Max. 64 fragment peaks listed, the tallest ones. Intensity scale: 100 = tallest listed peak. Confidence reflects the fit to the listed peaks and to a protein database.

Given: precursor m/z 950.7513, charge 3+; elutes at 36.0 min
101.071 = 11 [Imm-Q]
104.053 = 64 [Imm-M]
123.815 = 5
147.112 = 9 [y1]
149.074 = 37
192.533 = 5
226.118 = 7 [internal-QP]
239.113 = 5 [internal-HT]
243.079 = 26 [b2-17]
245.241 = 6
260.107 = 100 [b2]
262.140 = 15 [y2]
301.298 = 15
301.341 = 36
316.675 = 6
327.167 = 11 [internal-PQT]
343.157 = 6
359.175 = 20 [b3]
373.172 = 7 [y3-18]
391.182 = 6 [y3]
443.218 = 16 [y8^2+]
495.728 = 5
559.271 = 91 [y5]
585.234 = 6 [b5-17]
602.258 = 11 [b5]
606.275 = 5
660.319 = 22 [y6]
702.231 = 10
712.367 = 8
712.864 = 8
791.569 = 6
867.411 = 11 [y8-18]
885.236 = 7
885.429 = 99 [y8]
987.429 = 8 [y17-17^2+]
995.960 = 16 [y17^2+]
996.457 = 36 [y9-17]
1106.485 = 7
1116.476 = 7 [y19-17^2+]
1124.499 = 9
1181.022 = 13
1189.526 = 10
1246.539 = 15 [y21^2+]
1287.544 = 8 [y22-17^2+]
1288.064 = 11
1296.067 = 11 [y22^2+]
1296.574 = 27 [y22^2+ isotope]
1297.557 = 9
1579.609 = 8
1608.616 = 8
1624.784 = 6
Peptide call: MQVDQEEPHTEEQQQQPQTPAEN[Deamidated]K
Confidence in the match: 0.90
Close rivals: none found
Mods: deamidation on N23
Chemical formula: C116H180N34O48S
Protein: Heat shock 70 kDa protein 4 (Hspa4, Q61316)
Residues: 522-545
Species: Mus musculus
Order taken from the database: M1-Q2, D4-Q5, P8-Q16, P17-Q18, P20-A21

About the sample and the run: Organism of origin: Mus musculus. Sample conditions: strain: C57BL/10J; extract: SDS lysate, MED FASP LysC and trypsin digest. Protein cleavage by trypsin. Recorded with HCD fragmentation (instrument: Q Exactive HF).